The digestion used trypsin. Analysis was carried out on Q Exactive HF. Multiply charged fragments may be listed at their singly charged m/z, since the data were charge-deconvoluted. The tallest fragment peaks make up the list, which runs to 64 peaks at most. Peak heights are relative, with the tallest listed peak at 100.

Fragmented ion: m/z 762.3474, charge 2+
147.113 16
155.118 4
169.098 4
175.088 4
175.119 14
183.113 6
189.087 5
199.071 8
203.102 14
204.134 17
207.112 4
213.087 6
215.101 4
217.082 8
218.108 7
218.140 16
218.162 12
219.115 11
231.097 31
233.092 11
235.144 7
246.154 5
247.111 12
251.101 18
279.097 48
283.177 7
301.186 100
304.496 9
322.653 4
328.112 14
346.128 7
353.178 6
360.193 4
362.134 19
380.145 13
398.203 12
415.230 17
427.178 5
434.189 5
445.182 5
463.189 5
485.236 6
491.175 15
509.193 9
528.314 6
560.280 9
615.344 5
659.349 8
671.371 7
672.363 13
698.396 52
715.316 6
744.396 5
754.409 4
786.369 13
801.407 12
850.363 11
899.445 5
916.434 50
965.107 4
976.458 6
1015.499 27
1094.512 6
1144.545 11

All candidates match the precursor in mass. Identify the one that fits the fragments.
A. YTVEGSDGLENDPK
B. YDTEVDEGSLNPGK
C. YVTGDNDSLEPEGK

The answer is B, YDTEVDEGSLNPGK. In terms of matched b and y ions, the counts are 1 for A, 14 for B and 3 for C.

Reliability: confident
Fragment assignments: 147.113 is y1, 189.087 is DT-CO internal, 199.071 is DT-H2O internal, 203.102 is TE-CO internal, 204.134 is y2, 213.087 is TE-H2O internal, 215.101 is VD internal, 217.082 is DT internal, 231.097 is TE internal, 251.101 is a2, 279.097 is b2, 283.177 is y3-H2O, 301.186 is y3, 362.134 is b3-H2O, 380.145 is b3, 398.203 is y4-NH3, 415.230 is y4, 491.175 is b4-H2O, 509.193 is b4, 528.314 is y5, 615.344 is y6, 672.363 is y7, 801.407 is y8, 916.434 is y9, 1015.499 is y10, 1144.545 is y11